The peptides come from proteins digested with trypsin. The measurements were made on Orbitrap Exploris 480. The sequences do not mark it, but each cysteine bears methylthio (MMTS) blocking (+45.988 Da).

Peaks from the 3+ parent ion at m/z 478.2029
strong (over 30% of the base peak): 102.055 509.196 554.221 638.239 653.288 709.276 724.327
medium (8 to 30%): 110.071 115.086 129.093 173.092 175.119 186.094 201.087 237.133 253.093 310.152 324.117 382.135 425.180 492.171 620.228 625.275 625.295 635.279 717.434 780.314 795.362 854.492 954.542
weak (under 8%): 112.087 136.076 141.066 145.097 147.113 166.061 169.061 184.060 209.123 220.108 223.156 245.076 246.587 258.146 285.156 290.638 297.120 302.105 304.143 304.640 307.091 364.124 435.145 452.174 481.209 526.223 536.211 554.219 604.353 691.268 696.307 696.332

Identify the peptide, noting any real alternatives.
TAHDEVAAEGQCR
Probability: 99%
Close rivals: -

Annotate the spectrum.
y1 175.119; y2 324.117; y3 452.174; y4 509.196; y5 638.239; y6 709.276; y7 780.314; b2 173.092; b3 310.152; b4 425.180; b5 554.221; b6 653.288; b7 724.327; b8 795.362; y2-17 307.091; y3-17 435.145; y4-17 492.171; y4-17(2+) 246.587; y5-18 620.228; y6-18 691.268; b5-18 536.211; b6-18 635.279; a2 145.097; a5 526.223; a6 625.295; a7 696.332; int AE 201.087; int DE 245.076; int HD 253.093; int HDE-18 364.124; int HDE 382.135; imm E 102.055; imm H 110.071; imm R-17 112.087

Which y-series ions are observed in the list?
y1, y2, y3, y4, y5, y6 and y7.